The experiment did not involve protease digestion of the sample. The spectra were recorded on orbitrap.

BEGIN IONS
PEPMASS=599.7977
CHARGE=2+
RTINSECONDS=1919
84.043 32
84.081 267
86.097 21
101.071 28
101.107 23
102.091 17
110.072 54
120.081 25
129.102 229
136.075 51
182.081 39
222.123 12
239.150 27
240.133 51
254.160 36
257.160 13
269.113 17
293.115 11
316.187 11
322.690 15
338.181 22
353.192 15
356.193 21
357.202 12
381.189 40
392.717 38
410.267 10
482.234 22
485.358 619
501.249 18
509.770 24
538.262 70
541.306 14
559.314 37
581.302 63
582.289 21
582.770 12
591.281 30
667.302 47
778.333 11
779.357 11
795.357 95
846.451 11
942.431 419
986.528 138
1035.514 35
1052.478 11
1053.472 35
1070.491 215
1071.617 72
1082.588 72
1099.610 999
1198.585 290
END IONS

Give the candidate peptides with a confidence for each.
KQFQEAREY [very strong]

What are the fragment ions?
{"942.431": "y7", "1198.585": "precursor", "84.081": "imm. K-NH3", "1070.491": "y8", "795.357": "y6", "538.262": "y4", "240.133": "b2-NH3", "136.075": "imm. Y", "667.302": "y5", "182.081": "y1", "1053.472": "y8-NH3", "84.043": "imm. E-H2O", "591.281": "precursor-NH3++", "101.071": "imm. Q", "239.150": "b2-H2O", "120.081": "imm. F", "101.107": "a1", "257.160": "b2", "293.115": "y2-H2O", "778.333": "y6-NH3", "1052.478": "y8-H2O"}